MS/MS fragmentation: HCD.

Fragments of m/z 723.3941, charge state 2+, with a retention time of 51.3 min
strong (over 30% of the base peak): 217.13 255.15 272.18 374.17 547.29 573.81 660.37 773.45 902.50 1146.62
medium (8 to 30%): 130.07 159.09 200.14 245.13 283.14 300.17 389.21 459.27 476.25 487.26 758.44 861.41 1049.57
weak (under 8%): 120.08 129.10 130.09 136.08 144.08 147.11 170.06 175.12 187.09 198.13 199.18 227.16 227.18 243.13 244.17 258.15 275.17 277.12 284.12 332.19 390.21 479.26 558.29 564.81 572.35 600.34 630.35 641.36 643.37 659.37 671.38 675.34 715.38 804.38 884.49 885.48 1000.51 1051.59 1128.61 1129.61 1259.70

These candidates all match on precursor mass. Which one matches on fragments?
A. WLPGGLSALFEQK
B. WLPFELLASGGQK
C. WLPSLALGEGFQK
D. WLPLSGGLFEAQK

(B)

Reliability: confident, 99%
Peak labels:
120.08  Imm-F
129.10  y1-18
130.09  y1-17
147.11  y1
159.09  Imm-W
199.18  internal LL-28
217.13  internal PF-28
227.18  internal LL
243.13  internal EL
245.13  internal PF
258.15  y2-17
272.18  a2
275.17  y2
277.12  internal FE
300.17  b2
332.19  y3
374.17  internal PFE
389.21  y4
390.21  internal FEL
476.25  y5
487.26  internal LPFE
547.29  y6
564.81  y11-18^2
573.81  y11^2
600.34  internal PFELL
630.35  y12^2
660.37  y7
671.38  internal PFELLA
773.45  y8
884.49  y9-18
885.48  y9-17
902.50  y9
1049.57  y10
1128.61  y11-18
1146.62  y11
1259.70  y12